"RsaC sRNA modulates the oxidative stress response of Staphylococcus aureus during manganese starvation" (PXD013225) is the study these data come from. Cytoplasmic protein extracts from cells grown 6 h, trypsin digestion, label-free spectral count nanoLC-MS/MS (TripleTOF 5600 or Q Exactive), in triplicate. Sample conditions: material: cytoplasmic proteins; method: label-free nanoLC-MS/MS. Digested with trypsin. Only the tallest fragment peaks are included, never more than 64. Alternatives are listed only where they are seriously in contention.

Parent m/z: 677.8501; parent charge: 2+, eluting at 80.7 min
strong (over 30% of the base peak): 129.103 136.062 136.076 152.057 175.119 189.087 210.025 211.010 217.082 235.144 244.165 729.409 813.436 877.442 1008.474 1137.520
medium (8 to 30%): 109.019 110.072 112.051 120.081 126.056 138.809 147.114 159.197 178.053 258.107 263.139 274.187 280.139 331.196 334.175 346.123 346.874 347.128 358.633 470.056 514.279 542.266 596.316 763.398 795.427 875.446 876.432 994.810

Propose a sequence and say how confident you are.
YVAAHHPFTSPK
Confidence: confident

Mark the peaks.
ion	m/z
immonium H	110.072
immonium F	120.081
y1-H2O	129.103
immonium Y	136.076
y1	147.114
a2	235.144
y2	244.165
b2	263.139
internal AAH	280.139
y3	331.196
b3	334.175
a5	514.279
b5	542.266
y11++	596.316
y7-H2O	795.427
y7	813.436